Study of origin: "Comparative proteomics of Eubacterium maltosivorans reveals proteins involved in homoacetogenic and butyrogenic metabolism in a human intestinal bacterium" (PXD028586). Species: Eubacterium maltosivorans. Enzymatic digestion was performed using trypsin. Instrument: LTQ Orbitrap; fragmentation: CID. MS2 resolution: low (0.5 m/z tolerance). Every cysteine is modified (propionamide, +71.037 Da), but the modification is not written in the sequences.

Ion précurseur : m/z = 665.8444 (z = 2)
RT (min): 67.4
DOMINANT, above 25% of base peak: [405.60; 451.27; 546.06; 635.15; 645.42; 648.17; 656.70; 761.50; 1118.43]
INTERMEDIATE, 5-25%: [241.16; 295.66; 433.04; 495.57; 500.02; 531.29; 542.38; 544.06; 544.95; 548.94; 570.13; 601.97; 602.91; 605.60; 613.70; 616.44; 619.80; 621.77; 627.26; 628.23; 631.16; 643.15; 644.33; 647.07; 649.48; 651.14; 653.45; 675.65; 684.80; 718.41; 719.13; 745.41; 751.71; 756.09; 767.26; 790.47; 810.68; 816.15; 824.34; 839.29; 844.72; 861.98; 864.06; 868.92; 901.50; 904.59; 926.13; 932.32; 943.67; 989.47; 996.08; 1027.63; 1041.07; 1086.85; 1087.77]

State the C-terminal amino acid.
Residue: arginine (R).

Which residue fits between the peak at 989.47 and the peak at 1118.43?
That is a gap of 128.96, so it matches glutamate (E) (residue mass 129.04).

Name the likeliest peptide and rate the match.
IVEDINELTER
Estimated confidence: secure

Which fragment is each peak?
{"y6": 761.50, "y8": 989.47, "y8^2+": 495.57, "y9": 1118.43, "b5": 570.13, "b9": 1027.63, "parent-H2O^2+": 656.70}